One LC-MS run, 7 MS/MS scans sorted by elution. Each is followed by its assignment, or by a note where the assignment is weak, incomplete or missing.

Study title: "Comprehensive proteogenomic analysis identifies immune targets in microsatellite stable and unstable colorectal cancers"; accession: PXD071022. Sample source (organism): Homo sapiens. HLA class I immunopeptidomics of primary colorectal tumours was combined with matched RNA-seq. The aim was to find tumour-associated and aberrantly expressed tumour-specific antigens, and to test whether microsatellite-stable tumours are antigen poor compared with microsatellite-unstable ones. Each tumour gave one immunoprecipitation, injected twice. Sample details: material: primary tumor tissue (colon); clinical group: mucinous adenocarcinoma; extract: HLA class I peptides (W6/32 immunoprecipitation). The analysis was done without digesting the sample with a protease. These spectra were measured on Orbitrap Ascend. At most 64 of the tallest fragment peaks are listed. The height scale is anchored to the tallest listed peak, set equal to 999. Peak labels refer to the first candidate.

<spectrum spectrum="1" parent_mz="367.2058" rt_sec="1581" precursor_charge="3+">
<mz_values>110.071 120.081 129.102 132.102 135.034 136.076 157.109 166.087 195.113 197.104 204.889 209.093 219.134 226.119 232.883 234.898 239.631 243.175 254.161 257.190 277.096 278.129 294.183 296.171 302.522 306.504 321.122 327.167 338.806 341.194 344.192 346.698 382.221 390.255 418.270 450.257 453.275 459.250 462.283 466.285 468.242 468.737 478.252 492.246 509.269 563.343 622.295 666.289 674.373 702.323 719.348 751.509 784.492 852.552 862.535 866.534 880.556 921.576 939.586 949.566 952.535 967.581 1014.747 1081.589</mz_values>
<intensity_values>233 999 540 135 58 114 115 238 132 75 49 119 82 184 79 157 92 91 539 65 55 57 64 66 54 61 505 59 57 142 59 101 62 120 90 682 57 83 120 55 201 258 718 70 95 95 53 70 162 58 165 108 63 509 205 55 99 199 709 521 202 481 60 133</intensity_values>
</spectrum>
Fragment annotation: 166.09 y1 +F, 294.18 y2 +K, 509.27 y4 +TN, 254.16 b2 +RP, 341.19 b3 +S, 478.25 b4 +H, 239.63 b4^2, 296.17 b5^2 +L, 346.70 b6^2 +T, 492.25 y4-NH3, 674.37 b6-H2O, 459.25 b8-NH3^2, 450.26 a4, 344.19 internal-TNK, 110.07 H immonium, 120.08 F immonium
Potential peptides:
#1 RPSHLTNKF: 0.99

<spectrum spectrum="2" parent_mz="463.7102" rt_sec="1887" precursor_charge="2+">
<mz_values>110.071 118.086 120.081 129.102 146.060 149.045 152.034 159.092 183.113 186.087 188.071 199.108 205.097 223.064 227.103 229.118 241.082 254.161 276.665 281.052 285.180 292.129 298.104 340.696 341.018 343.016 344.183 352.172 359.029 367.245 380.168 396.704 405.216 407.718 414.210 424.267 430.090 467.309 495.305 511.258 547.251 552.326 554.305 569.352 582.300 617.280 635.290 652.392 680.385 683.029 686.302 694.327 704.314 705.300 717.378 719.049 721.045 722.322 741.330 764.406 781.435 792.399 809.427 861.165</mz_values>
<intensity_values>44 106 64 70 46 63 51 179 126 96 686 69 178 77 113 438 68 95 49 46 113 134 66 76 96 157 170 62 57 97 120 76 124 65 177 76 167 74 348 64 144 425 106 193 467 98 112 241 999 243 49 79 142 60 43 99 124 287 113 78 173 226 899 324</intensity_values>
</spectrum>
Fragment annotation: 205.10 y1 +W, 292.13 y2 +S, 547.25 y5 +PAS, 741.33 y7 +GH, 186.09 b2 +GQ, 380.17 b4 +GH, 635.29 b7 +PAS, 722.32 b8 +S, 617.28 b7-H2O, 704.31 b8-H2O, 705.30 b8-NH3, 352.17 a4, 694.33 a8, 110.07 H immonium, 159.09 W immonium
Potential peptides:
#1 GQGHPASSW: 0.99
Further peaks fit a co-eluting peptide: RPLGAGQEV, 2+, precursor 463.76. Ions: 118.09 y1, 254.16 b2, 367.25 b3, 424.27 b4, 495.31 b5, 552.33 b6, 680.39 b7, 809.43 b8

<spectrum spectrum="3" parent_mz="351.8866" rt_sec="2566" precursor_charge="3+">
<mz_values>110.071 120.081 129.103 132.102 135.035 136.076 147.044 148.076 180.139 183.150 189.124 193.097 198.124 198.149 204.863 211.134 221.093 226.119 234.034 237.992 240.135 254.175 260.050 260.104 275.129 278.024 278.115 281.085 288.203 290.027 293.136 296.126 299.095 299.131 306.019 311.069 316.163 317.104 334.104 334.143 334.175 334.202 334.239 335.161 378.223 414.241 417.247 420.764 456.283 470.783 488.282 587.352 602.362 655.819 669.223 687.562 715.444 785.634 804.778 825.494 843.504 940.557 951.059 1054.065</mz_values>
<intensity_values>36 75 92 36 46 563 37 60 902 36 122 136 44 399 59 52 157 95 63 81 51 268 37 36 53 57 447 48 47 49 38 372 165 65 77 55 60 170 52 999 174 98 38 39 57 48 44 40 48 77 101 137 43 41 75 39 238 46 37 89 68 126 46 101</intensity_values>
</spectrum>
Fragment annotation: 132.10 y1 +L, 288.20 y2 +R, 417.25 y3 +E, 488.28 y4 +A, 587.35 y5 +V, 715.44 y6 +K, 843.50 y7 +Q, 940.56 y8 +P, 470.78 y8^2, 825.49 y7-H2O, 183.15 a2
Potential peptides:
#1 LPQKVAERL: 0.90

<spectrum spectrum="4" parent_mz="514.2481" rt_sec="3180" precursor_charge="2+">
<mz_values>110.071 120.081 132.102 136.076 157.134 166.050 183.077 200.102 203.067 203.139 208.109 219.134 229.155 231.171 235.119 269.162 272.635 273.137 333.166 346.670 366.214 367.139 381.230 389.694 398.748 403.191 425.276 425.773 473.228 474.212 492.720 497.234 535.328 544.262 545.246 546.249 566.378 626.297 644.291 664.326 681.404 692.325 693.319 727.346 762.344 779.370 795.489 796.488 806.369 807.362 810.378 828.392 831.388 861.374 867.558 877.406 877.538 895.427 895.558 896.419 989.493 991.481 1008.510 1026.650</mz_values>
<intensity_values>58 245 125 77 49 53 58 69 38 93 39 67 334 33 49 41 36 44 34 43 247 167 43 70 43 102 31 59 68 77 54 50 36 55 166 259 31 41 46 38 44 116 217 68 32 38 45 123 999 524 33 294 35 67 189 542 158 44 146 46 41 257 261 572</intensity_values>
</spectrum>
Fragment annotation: 132.10 y1 +L, 269.16 y2 +H, 366.21 y3 +P, 626.30 y5 +ME, 727.35 y6 +T, 828.39 y7 +T, 200.10 b2 +AQ, 810.38 y7-H2O, 183.08 b2-NH3, 110.07 H immonium
Potential peptides:
#1 AQTTMEPHL: 0.90

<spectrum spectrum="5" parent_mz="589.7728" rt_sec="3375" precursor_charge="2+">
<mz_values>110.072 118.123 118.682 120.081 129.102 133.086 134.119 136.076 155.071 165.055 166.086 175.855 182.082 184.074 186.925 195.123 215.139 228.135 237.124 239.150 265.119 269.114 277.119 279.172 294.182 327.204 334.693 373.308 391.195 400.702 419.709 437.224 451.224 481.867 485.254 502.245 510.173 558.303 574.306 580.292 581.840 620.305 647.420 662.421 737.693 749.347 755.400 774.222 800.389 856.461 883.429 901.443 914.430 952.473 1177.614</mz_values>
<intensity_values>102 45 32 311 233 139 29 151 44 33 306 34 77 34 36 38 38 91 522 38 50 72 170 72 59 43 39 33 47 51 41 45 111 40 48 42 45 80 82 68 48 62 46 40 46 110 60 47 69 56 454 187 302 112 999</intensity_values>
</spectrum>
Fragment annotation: 166.09 y1 +F, 800.39 y6, 914.43 y7 +N, 265.12 b2 +YT, 620.31 b5 +NIQ, 749.35 b6 +E, 237.12 a2, 120.08 F immonium, 136.08 Y immonium
Potential peptides:
#1 YTNIQETYF: 0.98

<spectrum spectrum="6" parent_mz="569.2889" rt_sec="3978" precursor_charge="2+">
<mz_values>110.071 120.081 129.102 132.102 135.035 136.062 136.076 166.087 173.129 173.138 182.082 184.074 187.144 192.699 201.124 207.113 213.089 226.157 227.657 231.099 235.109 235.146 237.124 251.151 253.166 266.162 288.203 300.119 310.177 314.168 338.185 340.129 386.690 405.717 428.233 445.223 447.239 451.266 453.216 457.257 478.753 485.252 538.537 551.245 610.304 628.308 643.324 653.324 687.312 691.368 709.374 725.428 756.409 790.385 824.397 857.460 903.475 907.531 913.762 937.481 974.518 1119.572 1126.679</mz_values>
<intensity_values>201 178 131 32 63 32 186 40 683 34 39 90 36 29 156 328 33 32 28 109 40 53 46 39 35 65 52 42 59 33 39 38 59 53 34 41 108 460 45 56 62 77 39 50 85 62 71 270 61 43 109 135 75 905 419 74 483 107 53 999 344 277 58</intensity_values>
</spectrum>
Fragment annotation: 182.08 y1 +Y, 338.19 y2 +R, 451.27 y3 +I, 653.32 y5 +SD, 790.39 y6 +H, 903.48 y7 +L, 235.11 b2 +SF, 485.25 b4 +LH, 687.31 b6 +SD, 478.75 b8^2 +IR, 386.69 y6-H2O^2, 207.11 a2, 457.26 a4, 340.13 internal-HSD, 110.07 H immonium, 120.08 F immonium, 136.08 Y immonium
Potential peptides:
#1 SFLHSDIRY: 0.99

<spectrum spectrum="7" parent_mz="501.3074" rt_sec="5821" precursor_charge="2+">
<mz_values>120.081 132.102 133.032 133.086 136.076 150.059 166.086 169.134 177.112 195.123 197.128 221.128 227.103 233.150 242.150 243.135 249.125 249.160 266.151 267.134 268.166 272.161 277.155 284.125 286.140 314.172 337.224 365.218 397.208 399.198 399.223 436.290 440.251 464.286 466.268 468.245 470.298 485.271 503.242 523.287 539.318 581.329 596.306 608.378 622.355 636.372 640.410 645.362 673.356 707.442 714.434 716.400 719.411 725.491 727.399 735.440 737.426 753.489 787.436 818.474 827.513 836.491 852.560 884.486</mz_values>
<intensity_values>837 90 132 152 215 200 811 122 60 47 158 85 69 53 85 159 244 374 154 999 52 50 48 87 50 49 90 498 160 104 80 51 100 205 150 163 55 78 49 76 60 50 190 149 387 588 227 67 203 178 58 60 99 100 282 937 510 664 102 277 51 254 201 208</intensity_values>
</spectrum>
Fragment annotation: 150.06 y1 +M, 249.13 y2 +V, 470.30 b4, 640.41 b6 +GL, 753.49 b7 +L, 852.56 b8 +V, 725.49 a7
Potential peptides:
#1 KIIDGLLVM: 0.45
#2 IQILTAIVM: 0.45
More than one peptide fits the precursor and some of the fragments.
Further peaks fit a co-eluting peptide: VPPAVTGITF, 2+, precursor 501.29. Ions: 166.09 y1, 197.13 b2, 267.13 y2, 365.22 b4, 464.29 b5, 622.36 b7, 735.44 b8, 836.49 b9